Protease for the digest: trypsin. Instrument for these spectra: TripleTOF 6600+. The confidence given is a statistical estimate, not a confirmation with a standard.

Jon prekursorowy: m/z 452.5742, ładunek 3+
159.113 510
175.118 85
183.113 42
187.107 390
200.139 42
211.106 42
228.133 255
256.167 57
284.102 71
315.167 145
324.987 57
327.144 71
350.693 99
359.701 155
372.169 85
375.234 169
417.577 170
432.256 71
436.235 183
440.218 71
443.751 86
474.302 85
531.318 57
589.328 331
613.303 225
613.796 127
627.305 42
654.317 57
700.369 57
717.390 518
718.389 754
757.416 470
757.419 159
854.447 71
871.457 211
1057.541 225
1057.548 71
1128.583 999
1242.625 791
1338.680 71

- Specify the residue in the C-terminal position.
  R = arginine.

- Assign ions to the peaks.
  175.12 → y1 +R
432.26 → y3 +KE
531.32 → y4 +V
757.42 → y6 +PE
871.46 → y7 +N
436.24 → y7(2+)
1057.54 → y8 +W
1128.58 → y9 +A
1242.63 → y10 +N
228.13 → b2 +IN
854.45 → y7-17
613.30 → y10-17(2+)
211.11 → b2-17
200.14 → a2
372.17 → int. NAW

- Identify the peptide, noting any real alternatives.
  INAWNPEVKER
Match confidence: almost certain, 99%

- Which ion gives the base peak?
  m/z 1128.583 is y9: the last 9 residues (AWNPEVKER), charge 1+.

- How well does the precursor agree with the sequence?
  Calculated m/z: 452.5737; error: +1.0 ppm.

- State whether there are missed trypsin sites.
  Yes, 1; the enzyme did not cut after K9.